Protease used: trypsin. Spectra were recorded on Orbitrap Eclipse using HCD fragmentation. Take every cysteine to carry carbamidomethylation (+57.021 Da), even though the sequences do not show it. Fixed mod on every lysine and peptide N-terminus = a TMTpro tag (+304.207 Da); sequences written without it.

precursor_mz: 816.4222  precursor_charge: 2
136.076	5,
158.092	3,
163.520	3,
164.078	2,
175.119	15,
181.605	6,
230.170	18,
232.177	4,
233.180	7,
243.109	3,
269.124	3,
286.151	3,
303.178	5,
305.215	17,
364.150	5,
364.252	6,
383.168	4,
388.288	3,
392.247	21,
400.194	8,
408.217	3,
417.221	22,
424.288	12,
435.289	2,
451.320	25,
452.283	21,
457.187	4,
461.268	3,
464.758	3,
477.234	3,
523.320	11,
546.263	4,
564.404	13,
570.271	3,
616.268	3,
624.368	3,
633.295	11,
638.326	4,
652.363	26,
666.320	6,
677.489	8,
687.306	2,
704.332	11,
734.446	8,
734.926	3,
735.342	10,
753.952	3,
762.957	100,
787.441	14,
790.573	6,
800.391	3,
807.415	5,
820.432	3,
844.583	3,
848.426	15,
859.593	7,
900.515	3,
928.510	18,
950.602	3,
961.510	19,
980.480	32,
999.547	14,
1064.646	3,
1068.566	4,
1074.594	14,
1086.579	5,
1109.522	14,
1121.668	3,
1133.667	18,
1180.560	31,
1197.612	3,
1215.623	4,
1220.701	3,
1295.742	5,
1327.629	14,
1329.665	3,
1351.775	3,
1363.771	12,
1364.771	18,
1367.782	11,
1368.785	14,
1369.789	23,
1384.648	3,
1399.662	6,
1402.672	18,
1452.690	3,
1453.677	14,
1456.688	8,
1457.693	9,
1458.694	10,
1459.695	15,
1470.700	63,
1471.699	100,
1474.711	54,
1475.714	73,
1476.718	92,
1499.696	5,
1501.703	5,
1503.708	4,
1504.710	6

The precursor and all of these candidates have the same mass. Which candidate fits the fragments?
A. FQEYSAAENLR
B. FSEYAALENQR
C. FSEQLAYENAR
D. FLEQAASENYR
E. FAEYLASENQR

E
The matched b and y ions number 3 for A, 9 for B, 3 for C, 3 for D and 17 for E.

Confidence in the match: 0.99
Matched peaks:
y1: 175.119
y2: 303.178
y3: 417.221
y4: 546.263
y5: 633.295
y6: 704.332
y8: 980.480
y9: 1109.522
y10: 1180.560
b1: 452.283
b2: 523.320
b3: 652.363
b5: 928.510
b6: 999.547
b7: 1086.579
b8: 1215.623
b9: 1329.665
y1-NH3: 158.092
y2-NH3: 286.151
y3-NH3: 400.194
y5-NH3: 616.268
y6-NH3: 687.306
y7-NH3: 800.391
b7-H2O: 1068.566
b8-H2O: 1197.612
a1: 424.288
a3: 624.368
a5: 900.515
precursor-H2O++: 807.415
int(AEY): 364.150
int(AEYL): 477.234
imm. Y: 136.076
cleaved tag: 305.215